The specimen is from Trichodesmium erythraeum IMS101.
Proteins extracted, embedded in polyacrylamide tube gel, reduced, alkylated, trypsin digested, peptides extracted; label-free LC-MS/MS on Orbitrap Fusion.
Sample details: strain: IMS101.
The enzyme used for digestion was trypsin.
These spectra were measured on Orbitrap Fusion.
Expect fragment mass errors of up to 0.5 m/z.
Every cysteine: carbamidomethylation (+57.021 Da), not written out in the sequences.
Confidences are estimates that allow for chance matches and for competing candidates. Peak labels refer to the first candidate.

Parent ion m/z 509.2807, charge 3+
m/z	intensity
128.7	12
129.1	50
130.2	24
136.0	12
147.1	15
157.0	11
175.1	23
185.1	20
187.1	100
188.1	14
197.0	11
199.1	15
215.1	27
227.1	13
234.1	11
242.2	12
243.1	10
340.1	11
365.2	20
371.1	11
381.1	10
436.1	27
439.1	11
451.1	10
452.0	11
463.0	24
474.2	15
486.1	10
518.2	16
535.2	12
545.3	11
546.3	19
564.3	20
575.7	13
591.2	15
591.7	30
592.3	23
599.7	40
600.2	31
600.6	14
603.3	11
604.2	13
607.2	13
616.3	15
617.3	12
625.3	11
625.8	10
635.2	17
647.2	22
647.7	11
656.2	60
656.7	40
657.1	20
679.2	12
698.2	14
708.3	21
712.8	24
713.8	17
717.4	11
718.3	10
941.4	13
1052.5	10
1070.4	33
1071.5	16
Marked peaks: 187.1 a2; 656.2 y11++; 129.1 y1-H2O; 599.7 y10++; 1070.4 y9; 215.1 b2; 436.1 y4; 712.8 y12++; 564.3 y5; 365.2 y3; 1071.5 y9 isotope; 147.1 y1; 941.4 y8; 679.2 y6; 340.1 y6++; 197.0 b2-H2O
Interpretation: TLIKEDFDKAFAK - 0.99
PTMs: none | Molecular formula: C71H112N16O21 | Explained intensity: 39% | Bonds covered: 10 of 12 | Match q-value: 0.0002 | From protein: Glutamyl-tRNA(Gln) amidotransferase subunit A (gatA, Q113L8) | Organism: Trichodesmium erythraeum | Observed mass: 1524.820 Da